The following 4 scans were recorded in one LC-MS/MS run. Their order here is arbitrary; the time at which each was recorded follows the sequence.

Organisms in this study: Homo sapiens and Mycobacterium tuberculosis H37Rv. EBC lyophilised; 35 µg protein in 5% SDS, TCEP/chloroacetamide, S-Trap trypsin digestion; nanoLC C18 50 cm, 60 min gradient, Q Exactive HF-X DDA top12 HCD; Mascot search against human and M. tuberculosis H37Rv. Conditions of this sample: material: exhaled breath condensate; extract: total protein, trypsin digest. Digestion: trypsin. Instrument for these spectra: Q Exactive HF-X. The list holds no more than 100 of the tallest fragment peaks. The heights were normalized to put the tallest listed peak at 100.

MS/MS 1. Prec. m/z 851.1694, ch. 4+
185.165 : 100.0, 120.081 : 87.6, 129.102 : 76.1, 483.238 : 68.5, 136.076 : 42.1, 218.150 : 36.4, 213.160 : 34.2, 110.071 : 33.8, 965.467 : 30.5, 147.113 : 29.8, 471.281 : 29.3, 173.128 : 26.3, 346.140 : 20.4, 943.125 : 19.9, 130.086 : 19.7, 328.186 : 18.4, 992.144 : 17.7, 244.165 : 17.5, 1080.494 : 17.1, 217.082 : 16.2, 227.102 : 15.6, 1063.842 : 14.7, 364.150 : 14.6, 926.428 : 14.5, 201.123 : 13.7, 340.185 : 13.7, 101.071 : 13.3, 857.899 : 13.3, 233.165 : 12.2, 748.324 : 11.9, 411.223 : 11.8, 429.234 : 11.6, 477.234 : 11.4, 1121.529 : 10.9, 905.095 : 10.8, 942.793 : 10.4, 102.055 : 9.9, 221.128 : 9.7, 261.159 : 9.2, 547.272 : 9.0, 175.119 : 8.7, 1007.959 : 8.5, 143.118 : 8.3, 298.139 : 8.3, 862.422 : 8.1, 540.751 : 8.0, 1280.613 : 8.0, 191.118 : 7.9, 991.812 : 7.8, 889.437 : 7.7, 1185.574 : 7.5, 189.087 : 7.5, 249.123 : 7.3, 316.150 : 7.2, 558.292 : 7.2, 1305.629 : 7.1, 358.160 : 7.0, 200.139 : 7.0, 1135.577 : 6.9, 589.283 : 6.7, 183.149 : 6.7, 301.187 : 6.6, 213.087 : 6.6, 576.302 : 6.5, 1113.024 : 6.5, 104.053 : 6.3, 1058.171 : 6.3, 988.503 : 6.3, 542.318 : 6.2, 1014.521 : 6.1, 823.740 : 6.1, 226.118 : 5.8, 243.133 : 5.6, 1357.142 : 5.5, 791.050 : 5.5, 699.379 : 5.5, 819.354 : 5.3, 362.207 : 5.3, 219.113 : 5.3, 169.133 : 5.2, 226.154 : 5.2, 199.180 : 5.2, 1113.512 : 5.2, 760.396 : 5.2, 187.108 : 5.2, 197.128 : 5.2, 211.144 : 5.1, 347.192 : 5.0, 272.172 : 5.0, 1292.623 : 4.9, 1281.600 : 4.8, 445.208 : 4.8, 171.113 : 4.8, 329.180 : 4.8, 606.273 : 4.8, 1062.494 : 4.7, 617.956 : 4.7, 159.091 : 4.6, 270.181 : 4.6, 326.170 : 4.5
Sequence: LVDTFLEDVKNLYHSEAFSIN(deam)FRDAEEAK
Conf.: confident
Identified fragments:
102.055  imm. E
110.071  imm. H
120.081  imm. F
129.102  y(1)-H2O
130.086  y(1)-NH3
136.076  imm. Y
147.113  y(1)
185.165  a(2)
189.087  internal DT-CO
191.118  internal AF-CO
200.139  y(2)-H2O
201.123  y(2)-NH3
213.160  b(2)
217.082  internal DT
218.150  y(2)
219.113  internal AF
221.128  internal TF-CO
233.165  internal FL-CO
243.133  internal LE
249.123  internal TF
261.159  internal FL
298.139  internal VDT-H2O
316.150  internal VDT
328.186  b(3)
329.180  y(3)-H2O
346.140  internal DTF-H2O
347.192  y(3)
358.160  internal LED
362.207  internal TFL
364.150  internal DTF
411.223  b(4)-H2O
429.234  b(4)
477.234  internal DTFL
483.238  y(8)^2
540.751  y(9)^2
547.272  y(5)
558.292  b(5)-H2O
576.302  b(5)
617.956  y(16)^3
823.740  y(21)^3
857.899  y(15)^2
905.095  y(23)^3
926.428  y(16)^2
942.793  y(24)^3
943.125  y(24)^3 M+1
965.467  y(8)
991.812  y(25)^3
992.144  y(25)^3 M+1
1007.959  y(17)^2
1014.521  b(9)-H2O
1062.494  y(9)-H2O
1063.842  y(27)^3
1080.494  y(9)
1121.529  y(19)^2
1185.574  y(20)^2
1280.613  y(11)
1292.623  b(22)^2
1357.142  y(23)^2
tR = 64.9 min

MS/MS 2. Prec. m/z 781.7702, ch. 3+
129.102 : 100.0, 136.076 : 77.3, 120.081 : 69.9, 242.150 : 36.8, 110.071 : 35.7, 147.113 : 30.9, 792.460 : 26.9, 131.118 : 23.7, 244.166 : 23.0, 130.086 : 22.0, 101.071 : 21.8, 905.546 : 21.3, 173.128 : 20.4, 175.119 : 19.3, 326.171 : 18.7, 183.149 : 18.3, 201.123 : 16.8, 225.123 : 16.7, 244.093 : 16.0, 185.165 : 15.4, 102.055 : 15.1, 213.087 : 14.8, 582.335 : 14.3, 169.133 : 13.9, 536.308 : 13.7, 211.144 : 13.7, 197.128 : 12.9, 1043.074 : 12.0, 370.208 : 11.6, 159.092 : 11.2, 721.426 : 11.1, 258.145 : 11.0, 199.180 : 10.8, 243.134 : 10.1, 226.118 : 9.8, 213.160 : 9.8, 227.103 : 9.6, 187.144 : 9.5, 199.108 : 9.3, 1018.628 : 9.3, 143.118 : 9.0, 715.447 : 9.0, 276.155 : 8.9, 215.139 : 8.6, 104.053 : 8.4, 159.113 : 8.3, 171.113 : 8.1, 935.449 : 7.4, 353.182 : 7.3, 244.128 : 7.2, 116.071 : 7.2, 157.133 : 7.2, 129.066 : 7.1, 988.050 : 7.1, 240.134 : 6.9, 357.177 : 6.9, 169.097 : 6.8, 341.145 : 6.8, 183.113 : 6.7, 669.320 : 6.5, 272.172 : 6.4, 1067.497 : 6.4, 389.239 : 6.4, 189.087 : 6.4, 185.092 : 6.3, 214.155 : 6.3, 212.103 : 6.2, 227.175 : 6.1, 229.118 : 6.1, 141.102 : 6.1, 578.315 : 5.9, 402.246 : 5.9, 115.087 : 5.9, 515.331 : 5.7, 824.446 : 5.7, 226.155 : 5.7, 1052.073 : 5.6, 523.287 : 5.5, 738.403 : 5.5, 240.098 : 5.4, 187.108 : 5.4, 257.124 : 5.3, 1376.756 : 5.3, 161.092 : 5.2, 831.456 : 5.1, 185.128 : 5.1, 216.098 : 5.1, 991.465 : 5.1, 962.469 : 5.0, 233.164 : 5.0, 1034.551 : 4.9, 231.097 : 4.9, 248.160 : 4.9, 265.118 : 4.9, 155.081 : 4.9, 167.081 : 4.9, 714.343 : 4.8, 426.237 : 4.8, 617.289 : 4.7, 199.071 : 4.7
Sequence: LQQLEDKLNNELLAK(cam)FLEK
Conf.: fairly confident
Identified fragments:
101.071  imm. Q
102.055  imm. E
120.081  imm. F
129.102  y(1)-H2O
130.086  y(1)-NH3
147.113  y(1)
214.155  a(2)
225.123  b(2)-NH3
242.150  b(2)
258.145  y(2)-H2O
276.155  y(2)
353.182  b(3)-NH3
357.177  internal NEL
370.208  b(3)
389.239  y(3)
536.308  y(4)
721.426  y(5)
792.460  y(6)
905.546  y(7)
1018.628  y(8)
1043.074  y(17)-NH3^2
tR = 57.8 min

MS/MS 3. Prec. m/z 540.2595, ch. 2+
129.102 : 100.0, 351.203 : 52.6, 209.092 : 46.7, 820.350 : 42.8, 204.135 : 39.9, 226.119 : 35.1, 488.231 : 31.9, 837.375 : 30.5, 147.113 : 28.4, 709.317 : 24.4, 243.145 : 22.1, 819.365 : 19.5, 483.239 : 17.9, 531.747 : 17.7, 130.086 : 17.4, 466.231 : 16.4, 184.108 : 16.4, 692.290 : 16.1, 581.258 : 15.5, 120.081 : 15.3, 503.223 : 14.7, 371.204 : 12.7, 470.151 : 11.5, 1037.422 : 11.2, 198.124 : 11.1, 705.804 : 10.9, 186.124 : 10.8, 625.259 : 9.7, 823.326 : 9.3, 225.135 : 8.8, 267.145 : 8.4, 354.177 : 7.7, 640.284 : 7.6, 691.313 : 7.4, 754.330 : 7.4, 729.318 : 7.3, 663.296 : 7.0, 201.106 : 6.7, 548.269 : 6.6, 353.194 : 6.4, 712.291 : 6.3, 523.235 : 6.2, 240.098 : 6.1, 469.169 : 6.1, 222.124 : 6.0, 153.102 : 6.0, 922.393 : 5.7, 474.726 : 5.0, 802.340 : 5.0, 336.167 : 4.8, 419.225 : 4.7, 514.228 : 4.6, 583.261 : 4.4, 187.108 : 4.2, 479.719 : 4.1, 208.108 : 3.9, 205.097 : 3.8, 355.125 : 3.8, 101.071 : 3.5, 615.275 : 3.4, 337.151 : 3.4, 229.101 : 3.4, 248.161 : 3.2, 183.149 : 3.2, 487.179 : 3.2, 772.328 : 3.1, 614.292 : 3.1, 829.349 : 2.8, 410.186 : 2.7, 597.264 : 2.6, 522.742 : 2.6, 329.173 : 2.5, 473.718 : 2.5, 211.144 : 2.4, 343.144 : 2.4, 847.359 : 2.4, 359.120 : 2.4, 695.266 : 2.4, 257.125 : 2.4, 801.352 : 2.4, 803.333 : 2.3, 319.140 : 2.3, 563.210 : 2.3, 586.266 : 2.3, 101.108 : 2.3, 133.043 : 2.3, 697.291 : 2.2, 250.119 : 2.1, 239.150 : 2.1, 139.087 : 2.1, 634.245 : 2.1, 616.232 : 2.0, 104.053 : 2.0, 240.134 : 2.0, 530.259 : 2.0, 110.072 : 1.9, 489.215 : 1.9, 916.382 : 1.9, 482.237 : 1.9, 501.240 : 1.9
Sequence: NKQQDDFGK
Conf.: confident
Identified fragments:
101.071  imm. Q
101.108  imm. K
120.081  imm. F
129.102  y(1)-H2O
130.086  y(1)-NH3
147.113  y(1)
186.124  y(2)-H2O
187.108  y(2)-NH3
204.135  y(2)
205.097  internal FG
225.135  b(2)-H2O
226.119  b(2)-NH3
243.145  b(2)
257.125  internal QQ
351.203  y(3)
353.194  b(3)-H2O
354.177  b(3)-NH3
359.120  internal QDD
371.204  b(3)
410.186  y(7)-H2O^2
466.231  y(4)
474.726  y(8)-NH3^2
482.237  b(4)-NH3
483.239  y(8)^2
487.179  internal QQDD
531.747  p-NH3^2
581.258  y(5)
597.264  b(5)-NH3
614.292  b(5)
691.313  y(6)-H2O
692.290  y(6)-NH3
709.317  y(6)
712.291  b(6)-NH3
729.318  b(6)
819.365  y(7)-H2O
820.350  y(7)-NH3
837.375  y(7)
916.382  b(8)-NH3
tR = 18.2 min

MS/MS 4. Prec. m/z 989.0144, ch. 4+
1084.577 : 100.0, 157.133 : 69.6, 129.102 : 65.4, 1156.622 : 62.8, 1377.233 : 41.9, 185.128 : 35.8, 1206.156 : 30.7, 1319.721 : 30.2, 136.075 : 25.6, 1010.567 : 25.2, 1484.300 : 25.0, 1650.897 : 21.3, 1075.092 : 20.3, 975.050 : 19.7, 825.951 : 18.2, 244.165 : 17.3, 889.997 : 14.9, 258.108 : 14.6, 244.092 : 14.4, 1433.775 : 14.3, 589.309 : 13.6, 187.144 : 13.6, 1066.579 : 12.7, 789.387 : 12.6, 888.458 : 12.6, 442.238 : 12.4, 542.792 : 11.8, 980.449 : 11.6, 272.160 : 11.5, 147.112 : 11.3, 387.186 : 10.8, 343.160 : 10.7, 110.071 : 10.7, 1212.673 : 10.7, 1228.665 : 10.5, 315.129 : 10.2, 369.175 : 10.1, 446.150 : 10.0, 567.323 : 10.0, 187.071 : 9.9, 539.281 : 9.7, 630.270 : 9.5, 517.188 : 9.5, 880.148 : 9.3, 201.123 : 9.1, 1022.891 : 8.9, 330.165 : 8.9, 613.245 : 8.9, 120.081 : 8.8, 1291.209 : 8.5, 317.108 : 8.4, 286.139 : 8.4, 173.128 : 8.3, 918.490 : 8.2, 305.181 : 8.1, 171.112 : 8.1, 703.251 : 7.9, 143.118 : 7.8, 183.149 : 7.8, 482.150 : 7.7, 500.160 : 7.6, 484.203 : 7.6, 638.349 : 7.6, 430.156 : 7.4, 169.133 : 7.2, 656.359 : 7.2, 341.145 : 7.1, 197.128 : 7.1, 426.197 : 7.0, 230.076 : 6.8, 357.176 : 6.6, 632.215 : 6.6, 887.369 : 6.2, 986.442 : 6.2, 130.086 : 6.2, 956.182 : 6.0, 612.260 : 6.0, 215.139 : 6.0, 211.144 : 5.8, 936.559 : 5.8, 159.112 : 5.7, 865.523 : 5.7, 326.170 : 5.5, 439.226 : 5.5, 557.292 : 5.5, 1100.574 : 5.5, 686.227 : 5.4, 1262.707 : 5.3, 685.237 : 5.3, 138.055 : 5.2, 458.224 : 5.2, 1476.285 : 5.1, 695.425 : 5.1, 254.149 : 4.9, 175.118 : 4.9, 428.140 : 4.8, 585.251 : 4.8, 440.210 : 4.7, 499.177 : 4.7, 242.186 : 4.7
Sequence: AISN(deam)NEADAVTLDGGLVYEAGLKPNNLKPVVAEFHGTK
Conf.: fairly confident
Competing matches: AISNN(deam)EADAVTLDGGLVYEAGLKPNNLKPVVAEFHGTK, doubtful
Identified fragments (first sequence):
110.071  imm. H
120.081  imm. F
129.102  y(1)-H2O
130.086  y(1)-NH3
136.075  imm. Y
143.118  internal AV-CO
147.112  y(1)
157.133  a(2)
169.133  internal PV-CO
171.112  internal AV
173.128  internal IS-CO
185.128  b(2)
187.071  internal AD
187.144  internal TL-CO
197.128  internal PV
201.123  internal IS
215.139  internal TL
230.076  internal N(deam)N
242.186  internal LK
244.092  internal NE
244.165  a(3)
254.149  b(3)-H2O
258.108  internal ADA
272.160  b(3)
286.139  internal DAV
305.181  y(3)
315.129  internal NEA
317.108  internal SN(deam)N
330.165  internal TLD
343.160  internal LDGG
357.176  internal ADAV
369.175  b(4)-H2O
387.186  b(4)
430.156  internal N(deam)NEA
439.226  internal PNNL
442.238  y(4)
446.150  internal SN(deam)NE
484.203  b(5)-NH3
542.792  y(10)^2
567.323  internal PNNLK
589.309  y(5)
612.260  b(6)-H2O
613.245  b(6)-NH3
630.270  b(6)
789.387  y(7)
825.951  y(15)^2
880.148  y(25)^3
887.369  b(9)
888.458  y(8)
889.997  y(16)^2
918.490  y(26)^3
956.182  y(27)^3
975.050  y(18)^2
986.442  b(10)
1010.567  y(19)^2
1022.891  y(29)^3
1075.092  y(20)^2
1084.577  y(10)
1156.622  y(21)^2
1206.156  y(22)^2
1212.673  y(11)
1262.707  y(23)^2
1291.209  y(24)^2
1319.721  y(25)^2
1377.233  y(26)^2
1433.775  y(27)^2
1484.300  y(28)^2
1650.897  y(15)
tR = 55.2 min